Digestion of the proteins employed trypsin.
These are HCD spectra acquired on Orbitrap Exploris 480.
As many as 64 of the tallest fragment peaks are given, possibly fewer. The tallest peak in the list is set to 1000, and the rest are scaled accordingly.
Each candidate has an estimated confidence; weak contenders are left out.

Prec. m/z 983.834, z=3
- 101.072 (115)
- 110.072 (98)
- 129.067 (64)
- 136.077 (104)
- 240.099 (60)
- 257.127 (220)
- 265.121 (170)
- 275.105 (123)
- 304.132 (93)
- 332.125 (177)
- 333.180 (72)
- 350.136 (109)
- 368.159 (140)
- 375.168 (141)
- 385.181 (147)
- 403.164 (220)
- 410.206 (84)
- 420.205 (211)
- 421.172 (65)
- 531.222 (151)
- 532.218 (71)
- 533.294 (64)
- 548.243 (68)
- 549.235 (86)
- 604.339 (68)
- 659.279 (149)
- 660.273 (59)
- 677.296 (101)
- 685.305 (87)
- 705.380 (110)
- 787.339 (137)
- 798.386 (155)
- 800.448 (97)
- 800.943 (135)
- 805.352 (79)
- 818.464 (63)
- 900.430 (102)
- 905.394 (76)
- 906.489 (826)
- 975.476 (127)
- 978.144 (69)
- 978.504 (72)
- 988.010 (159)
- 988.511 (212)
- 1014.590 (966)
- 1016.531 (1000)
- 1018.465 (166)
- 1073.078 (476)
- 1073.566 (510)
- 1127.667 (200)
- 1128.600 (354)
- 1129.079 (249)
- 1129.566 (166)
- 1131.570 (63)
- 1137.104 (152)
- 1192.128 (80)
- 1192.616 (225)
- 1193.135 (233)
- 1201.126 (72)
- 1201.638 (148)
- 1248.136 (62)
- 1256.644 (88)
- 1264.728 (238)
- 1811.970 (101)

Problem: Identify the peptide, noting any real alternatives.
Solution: EYGAQQQIGYPDTAYHLPVITALSGEK
P(correct): 0.99
Could also be: none

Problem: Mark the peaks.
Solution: y19 2+ = 1016.53, y10 = 1014.59, y17 2+ = 906.49, y20 2+ = 1073.08, y21-NH3 2+ = 1128.60, y12 = 1264.73, y22-NH3 2+ = 1192.62, b4-H2O = 403.16, internal QQ = 257.13, y18 2+ isotope = 988.51, y4 = 420.21, y11 = 1127.67, b3-H2O = 332.13, a2 = 265.12, y18 2+ = 988.01, y21 2+ = 1137.10, b5-H2O = 531.22, b6-H2O = 659.28, y22 2+ isotope = 1201.64, b7-H2O = 787.34, y15 2+ isotope = 800.94, b9 = 975.48, b2-H2O = 275.11, immonium Q = 101.07, y7 = 705.38, b3 = 350.14, immonium Y = 136.08, b8-H2O = 900.43, b6 = 677.30, y17 = 1811.97, immonium H = 110.07, y15 2+ = 800.45, b23-H2O 2+ = 1256.64, b5 = 549.24, y22-H2O 2+ = 1192.13, b7 = 805.35, y22 2+ = 1201.13, y3 = 333.18, precursor-NH3 3+ = 978.14, y6 = 604.34, b4 = 421.17, internal GA = 129.07, y5 = 533.29, y8 = 818.46, b6-NH3 = 660.27

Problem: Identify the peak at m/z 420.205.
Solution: That peak, m/z 420.205, is y4: the last 4 residues (SGEK), charge 1+.

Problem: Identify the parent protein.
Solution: CO-methylating acetyl-CoA synthase (DEACI_1304, A0A8S0WGF2), residues 46 to 72.

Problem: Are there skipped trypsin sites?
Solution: No missed cleavages.

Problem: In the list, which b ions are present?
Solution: b3, b4, b5, b6, b7 and b9.